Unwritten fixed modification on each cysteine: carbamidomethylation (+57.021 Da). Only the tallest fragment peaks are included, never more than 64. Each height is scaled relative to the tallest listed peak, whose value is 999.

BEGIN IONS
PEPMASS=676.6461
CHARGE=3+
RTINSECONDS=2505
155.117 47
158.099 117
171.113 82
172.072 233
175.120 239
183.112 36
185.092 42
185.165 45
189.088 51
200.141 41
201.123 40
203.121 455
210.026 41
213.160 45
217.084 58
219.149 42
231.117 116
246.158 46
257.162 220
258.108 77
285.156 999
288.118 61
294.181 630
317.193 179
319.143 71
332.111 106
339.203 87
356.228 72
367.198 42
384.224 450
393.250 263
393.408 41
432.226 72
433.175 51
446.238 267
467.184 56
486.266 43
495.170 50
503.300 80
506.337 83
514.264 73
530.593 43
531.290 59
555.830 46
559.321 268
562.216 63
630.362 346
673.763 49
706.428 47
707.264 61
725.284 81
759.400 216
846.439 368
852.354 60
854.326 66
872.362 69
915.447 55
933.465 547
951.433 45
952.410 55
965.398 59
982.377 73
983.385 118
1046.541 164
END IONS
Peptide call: MVSDEYEQLSSEALEAAR (prob. 99%)
Mods: none; Molecular formula: C84H134N22O34S; Mass error: +0.6 ppm; Backbone bonds with an ion: 15 of 17; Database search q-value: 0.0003; Peptide ends: one end was not made by the enzyme
Peak annotations: y1+ (175.120); internal-LS-H2O (183.112); internal-SE-CO (189.088); internal-LS (201.123); a2+ (203.121); internal-SE (217.084); b2+ (231.117); y2+ (246.158); internal-EQ (258.108); internal-SEA (288.118); y3+ (317.193); internal-SDE (332.111); b4+ (433.175); y4+ (446.238); internal-SDEY (495.170); y5+ (559.321); b5+ (562.216); y6+ (630.362); b6-H2O+ (707.264); b6+ (725.284); y7+ (759.400); y8+ (846.439); b7+ (854.326); y9-H2O+ (915.447); y9+ (933.465); b8+ (982.377); y10+ (1046.541)

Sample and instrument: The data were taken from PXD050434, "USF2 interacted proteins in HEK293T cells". Sampled organism(s): Homo sapiens. Proteolysis was carried out with trypsin. Acquisition: HCD on Orbitrap Exploris 240.